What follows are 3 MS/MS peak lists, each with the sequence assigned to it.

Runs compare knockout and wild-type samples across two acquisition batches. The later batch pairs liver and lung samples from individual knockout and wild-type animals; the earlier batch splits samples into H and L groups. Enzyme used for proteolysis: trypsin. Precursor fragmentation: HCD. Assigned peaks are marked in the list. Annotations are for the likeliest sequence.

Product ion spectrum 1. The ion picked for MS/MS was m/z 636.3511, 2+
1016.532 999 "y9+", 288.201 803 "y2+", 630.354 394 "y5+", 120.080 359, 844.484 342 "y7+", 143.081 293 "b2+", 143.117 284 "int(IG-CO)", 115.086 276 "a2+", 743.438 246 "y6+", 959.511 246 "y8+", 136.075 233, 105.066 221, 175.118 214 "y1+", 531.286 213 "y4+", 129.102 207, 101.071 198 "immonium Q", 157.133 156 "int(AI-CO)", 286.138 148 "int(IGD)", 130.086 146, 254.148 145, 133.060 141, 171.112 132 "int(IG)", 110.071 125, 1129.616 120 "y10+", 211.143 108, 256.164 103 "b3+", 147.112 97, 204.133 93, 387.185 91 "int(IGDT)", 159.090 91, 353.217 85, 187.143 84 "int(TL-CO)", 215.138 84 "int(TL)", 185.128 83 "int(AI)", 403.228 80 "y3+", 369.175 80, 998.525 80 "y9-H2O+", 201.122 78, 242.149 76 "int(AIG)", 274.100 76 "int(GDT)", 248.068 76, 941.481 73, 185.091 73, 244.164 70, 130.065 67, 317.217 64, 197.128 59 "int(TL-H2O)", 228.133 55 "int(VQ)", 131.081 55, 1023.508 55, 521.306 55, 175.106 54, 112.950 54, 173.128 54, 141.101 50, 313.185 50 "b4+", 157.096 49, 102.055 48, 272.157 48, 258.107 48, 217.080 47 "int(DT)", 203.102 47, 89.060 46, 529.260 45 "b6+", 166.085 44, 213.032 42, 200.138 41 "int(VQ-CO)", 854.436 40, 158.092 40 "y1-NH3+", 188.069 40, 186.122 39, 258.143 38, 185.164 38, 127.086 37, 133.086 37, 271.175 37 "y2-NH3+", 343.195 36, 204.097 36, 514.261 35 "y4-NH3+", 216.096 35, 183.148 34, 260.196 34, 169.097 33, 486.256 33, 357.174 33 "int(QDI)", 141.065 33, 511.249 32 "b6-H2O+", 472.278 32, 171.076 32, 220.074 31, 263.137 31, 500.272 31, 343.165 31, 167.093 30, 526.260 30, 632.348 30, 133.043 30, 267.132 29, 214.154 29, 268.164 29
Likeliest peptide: AAIGDTLVQDIR, probability 99%
Mass error: -0.4 ppm; Order taken from the database: none

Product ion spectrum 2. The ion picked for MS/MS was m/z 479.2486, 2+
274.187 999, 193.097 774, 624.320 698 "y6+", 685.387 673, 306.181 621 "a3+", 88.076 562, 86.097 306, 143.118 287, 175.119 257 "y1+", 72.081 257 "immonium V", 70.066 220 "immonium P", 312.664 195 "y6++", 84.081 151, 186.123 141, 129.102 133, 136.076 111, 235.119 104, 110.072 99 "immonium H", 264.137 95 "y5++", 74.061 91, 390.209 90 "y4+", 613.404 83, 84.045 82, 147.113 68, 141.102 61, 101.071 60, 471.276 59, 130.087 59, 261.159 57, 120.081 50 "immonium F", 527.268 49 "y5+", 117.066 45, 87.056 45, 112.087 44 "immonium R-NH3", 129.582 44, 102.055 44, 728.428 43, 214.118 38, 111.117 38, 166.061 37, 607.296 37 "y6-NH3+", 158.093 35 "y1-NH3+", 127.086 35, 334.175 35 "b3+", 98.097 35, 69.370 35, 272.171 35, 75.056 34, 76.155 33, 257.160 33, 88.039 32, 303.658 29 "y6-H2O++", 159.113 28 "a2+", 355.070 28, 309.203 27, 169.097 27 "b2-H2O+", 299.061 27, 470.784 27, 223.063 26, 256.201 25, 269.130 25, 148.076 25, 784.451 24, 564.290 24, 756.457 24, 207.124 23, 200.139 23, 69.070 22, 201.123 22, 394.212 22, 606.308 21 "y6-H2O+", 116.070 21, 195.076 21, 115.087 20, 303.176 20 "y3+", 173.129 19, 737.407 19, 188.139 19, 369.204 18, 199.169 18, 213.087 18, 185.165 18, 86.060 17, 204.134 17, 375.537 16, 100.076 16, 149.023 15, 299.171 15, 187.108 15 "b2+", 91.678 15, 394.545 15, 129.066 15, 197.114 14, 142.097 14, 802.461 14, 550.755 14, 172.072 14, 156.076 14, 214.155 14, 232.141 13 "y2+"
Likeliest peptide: VSFPHSAGR, probability 99%
Mass error: -0.2 ppm; Order taken from the database: V1-S2

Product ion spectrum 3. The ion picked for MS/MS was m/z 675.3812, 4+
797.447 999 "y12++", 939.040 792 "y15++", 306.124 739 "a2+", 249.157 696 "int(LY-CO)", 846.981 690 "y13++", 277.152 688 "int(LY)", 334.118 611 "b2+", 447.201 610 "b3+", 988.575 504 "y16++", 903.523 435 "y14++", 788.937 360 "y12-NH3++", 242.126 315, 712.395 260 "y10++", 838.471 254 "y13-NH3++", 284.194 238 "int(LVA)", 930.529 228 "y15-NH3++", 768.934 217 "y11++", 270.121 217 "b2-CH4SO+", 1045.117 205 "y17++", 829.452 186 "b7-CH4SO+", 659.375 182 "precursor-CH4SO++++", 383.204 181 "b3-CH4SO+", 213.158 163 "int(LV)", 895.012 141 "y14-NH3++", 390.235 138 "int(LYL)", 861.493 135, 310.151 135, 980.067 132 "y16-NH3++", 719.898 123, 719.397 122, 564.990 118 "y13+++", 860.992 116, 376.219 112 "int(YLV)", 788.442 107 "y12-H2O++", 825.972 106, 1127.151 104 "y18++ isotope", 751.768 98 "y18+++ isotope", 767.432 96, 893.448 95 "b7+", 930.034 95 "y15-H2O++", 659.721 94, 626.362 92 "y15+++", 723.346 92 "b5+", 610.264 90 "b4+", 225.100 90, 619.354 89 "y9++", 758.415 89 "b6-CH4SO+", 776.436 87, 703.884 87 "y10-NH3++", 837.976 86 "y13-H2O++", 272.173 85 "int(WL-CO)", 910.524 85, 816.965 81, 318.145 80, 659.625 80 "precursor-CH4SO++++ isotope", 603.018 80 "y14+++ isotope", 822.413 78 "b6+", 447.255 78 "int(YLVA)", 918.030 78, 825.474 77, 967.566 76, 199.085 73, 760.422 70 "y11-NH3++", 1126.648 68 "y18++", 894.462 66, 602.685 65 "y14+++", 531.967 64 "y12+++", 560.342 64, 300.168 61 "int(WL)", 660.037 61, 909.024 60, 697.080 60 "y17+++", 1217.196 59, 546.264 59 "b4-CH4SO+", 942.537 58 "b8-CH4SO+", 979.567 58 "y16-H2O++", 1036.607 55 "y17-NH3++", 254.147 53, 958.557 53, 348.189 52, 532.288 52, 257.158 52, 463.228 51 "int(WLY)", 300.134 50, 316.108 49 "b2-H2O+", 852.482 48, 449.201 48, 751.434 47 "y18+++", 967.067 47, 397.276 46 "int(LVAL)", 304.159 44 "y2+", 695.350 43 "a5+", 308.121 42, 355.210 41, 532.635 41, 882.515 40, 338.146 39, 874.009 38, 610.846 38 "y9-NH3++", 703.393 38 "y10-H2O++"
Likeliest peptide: M[+15.9949]WLYLVALVGLWTLLRFFRER, probability 90% / MW[+15.9949]LYLVALVGLWTLLRFFRER, probability 5%
Mass error: -0.9 ppm; Order taken from the database: M1-W2, T13-R19, E20-R21